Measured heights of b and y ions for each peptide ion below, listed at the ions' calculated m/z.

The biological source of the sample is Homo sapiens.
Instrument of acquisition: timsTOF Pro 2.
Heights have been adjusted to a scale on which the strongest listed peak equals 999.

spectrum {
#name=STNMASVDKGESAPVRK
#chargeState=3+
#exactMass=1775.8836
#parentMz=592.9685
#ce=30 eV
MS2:
303.130: 552 b3
499.335: 648 y4
570.372: 175 y5
636.849: 657 y12(2+)
657.404: 377 y6
672.367: 999 y13(2+)
737.888: 403 y14(2+)
843.468: 96 y8
1086.590: 482 y10
}

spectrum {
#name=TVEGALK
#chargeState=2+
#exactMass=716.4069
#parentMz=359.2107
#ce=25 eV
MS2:
260.197: 383 y2
331.234: 210 y3
388.255: 463 y4
517.298: 999 y5
616.366: 910 y6
}

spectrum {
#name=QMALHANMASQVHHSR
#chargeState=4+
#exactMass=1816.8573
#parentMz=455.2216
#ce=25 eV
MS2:
262.151: 999 y2
399.210: 625 y3
425.718: 633 y7(2+)
536.269: 663 y4
619.296: 564 y11(2+)
635.337: 778 y5
850.428: 397 y7
921.465: 320 y8
}

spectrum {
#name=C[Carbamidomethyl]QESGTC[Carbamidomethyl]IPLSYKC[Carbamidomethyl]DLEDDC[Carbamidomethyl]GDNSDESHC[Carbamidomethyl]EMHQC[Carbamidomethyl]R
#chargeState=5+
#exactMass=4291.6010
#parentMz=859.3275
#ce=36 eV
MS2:
289.096: 373 b2
335.150: 323 y2
418.139: 631 b3
430.679: 348 y6(2+)
463.208: 348 y3
505.171: 418 b4
510.694: 338 y7(2+)
562.193: 616 b5
579.224: 298 y8(2+)
600.267: 249 y4
622.740: 572 y9(2+)
663.240: 378 b6
687.261: 502 y10(2+)
731.308: 179 y5
744.774: 537 y11(2+)
762.845: 224 b13(2+)
788.290: 259 y12(2+)
823.271: 959 b7
842.860: 323 b14(2+)
845.312: 452 y13(2+)
860.350: 403 y6
900.373: 308 b15(2+)
902.825: 338 y14(2+)
931.336: 999 y15(2+)
936.355: 686 b8
956.916: 313 b16(2+)
1011.351: 527 y16(2+)
1020.381: 293 y7
1021.437: 224 b17(2+)
1068.865: 412 y17(2+)
1078.950: 338 b18(2+)
1126.378: 119 y18(2+)
1136.464: 278 b19(2+)
1146.492: 204 b10
1157.440: 432 y8
1190.900: 428 y19(2+)
1244.472: 189 y9
1247.442: 273 y20(2+)
1302.503: 194 b22(2+)
1304.955: 234 y21(2+)
1384.970: 283 y22(2+)
1449.018: 263 y23(2+)
}

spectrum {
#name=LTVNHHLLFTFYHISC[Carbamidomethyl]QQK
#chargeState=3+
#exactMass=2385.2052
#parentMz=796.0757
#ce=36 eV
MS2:
275.171: 411 y2
403.230: 427 y3
408.230: 460 b7(2+)
428.250: 224 b4
450.721: 753 y7(2+)
464.772: 347 b8(2+)
538.306: 470 b9(2+)
563.261: 294 y4
565.309: 673 b5
588.830: 411 b10(2+)
605.787: 283 y9(2+)
650.293: 679 y5
656.311: 577 y10(2+)
662.364: 999 b11(2+)
702.368: 401 b6
729.845: 208 y11(2+)
743.896: 160 b12(2+)
763.377: 379 y6
786.387: 417 y12(2+)
812.425: 374 b13(2+)
815.452: 460 b7
842.929: 310 y13(2+)
868.967: 369 b14(2+)
900.436: 582 y7
911.459: 539 y14(2+)
912.483: 320 b15(2+)
928.536: 460 b8
979.988: 59 y15(2+)
992.499: 160 b16(2+)
1037.010: 534 y16(2+)
1056.528: 358 b17(2+)
1063.499: 102 y8
1075.605: 320 b9
1086.544: 588 y17(2+)
1210.567: 176 y9
1311.615: 96 y10
1323.721: 176 b11
1458.683: 337 y11
1486.784: 53 b12
}

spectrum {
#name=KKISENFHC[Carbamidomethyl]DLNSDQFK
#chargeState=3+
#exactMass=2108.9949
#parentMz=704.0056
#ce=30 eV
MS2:
257.197: 606 b2
370.281: 579 b3
422.240: 339 y3
492.767: 399 b8(2+)
537.267: 300 y4
563.745: 295 y9(2+)
572.782: 355 b9(2+)
624.299: 279 y5
632.275: 453 y10(2+)
686.838: 442 b11(2+)
700.399: 240 b6
705.809: 573 y11(2+)
738.342: 459 y6
787.375: 186 b13(2+)
844.888: 360 b14(2+)
847.467: 322 b7
851.426: 491 y7
870.868: 999 y14(2+)
908.918: 480 b15(2+)
927.410: 862 y15(2+)
966.453: 611 y8
982.452: 322 b16(2+)
984.526: 377 b8
991.457: 710 y16(2+)
1126.483: 273 y9
1259.584: 464 b10
}

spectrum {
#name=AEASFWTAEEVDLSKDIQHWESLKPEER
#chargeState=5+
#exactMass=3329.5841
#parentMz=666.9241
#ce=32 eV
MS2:
433.204: 364 y3
506.225: 302 b5
530.257: 651 y4
655.828: 472 y10(2+)
658.352: 534 y5
719.857: 596 y11(2+)
776.399: 775 y12(2+)
833.913: 449 y13(2+)
858.468: 287 y7
987.511: 550 y8
998.018: 999 y16(2+)
1105.066: 612 y18(2+)
1169.587: 356 y19(2+)
1173.590: 426 y9
1269.627: 271 y21(2+)
}

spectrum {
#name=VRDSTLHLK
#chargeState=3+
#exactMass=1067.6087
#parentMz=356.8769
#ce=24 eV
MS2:
256.177: 999 b2
260.197: 389 y2
371.204: 500 b3
397.256: 492 y3
405.217: 360 b7(2+)
458.236: 441 b4
485.277: 433 y8(2+)
510.340: 433 y4
559.283: 610 b5
611.388: 382 y5
672.367: 874 b6
809.426: 330 b7
}

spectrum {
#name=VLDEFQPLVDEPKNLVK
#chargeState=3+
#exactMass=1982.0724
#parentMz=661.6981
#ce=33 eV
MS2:
246.181: 231 y2
328.187: 253 b3
457.229: 192 b4
473.308: 122 y4
604.298: 266 b5
626.369: 999 y11(2+)
690.398: 358 y12(2+)
698.456: 362 y6
732.356: 205 b6
763.932: 170 y13(2+)
827.499: 323 y7
828.454: 175 y14(2+)
829.409: 100 b7
885.967: 244 y15(2+)
942.493: 336 b8
942.509: 824 y16(2+)
942.525: 183 y8
1041.562: 192 b9
1041.594: 319 y9
1154.678: 192 y10
1156.589: 148 b10
1251.731: 201 y11
}

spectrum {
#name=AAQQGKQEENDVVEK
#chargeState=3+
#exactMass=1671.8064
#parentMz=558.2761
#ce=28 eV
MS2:
456.220: 659 b5
589.319: 566 y5
609.304: 999 y10(2+)
637.815: 968 y11(2+)
703.362: 598 y6
832.405: 93 y7
841.416: 237 b8
1089.506: 587 y9
}

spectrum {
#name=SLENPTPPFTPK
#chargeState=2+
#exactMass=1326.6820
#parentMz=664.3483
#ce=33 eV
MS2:
244.166: 657 y2
345.213: 638 y3
444.209: 999 b4
686.387: 380 y6
787.435: 695 y7
884.488: 542 y8
983.483: 580 b9
998.531: 428 y9
1127.573: 238 y10
}

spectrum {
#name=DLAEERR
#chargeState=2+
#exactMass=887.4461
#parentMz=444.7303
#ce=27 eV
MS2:
331.220: 999 y2
429.198: 500 b4
460.263: 637 y3
558.241: 539 b5
589.305: 715 y4
660.342: 578 y5
714.342: 431 b6
}

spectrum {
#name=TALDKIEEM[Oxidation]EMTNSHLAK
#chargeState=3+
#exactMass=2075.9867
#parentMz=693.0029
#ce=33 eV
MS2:
331.234: 319 y3
385.711: 397 y7(2+)
451.232: 632 y8(2+)
468.293: 361 y4
524.255: 493 b9(2+)
529.298: 241 b5
555.325: 253 y5
642.382: 397 b6
653.792: 367 y11(2+)
669.368: 108 y6
770.416: 481 y7
771.425: 626 b7
774.855: 518 y13(2+)
873.887: 295 b15(2+)
896.416: 349 y15(2+)
900.467: 343 b8
901.456: 493 y8
930.429: 295 b16(2+)
952.958: 999 y16(2+)
965.948: 939 b17(2+)
988.477: 403 y17(2+)
1047.503: 379 b9
1307.586: 120 b11
}

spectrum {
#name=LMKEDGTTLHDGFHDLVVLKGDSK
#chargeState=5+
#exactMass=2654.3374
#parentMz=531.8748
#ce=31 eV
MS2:
234.145: 253 y2
245.132: 454 b2
309.152: 616 b5(2+)
349.172: 493 y3
373.724: 435 y7(2+)
388.186: 337 b7(2+)
406.193: 525 y4
502.269: 454 b4
534.288: 999 y5
605.843: 253 y11(2+)
617.296: 480 b5
647.372: 590 y6
674.318: 448 b6
723.340: 130 b13(2+)
746.441: 804 y7
765.402: 623 y14(2+)
775.365: 136 b7
845.509: 603 y8
876.413: 221 b8
958.593: 221 y9
1073.620: 363 y10
1210.679: 539 y11
1414.769: 402 y13
}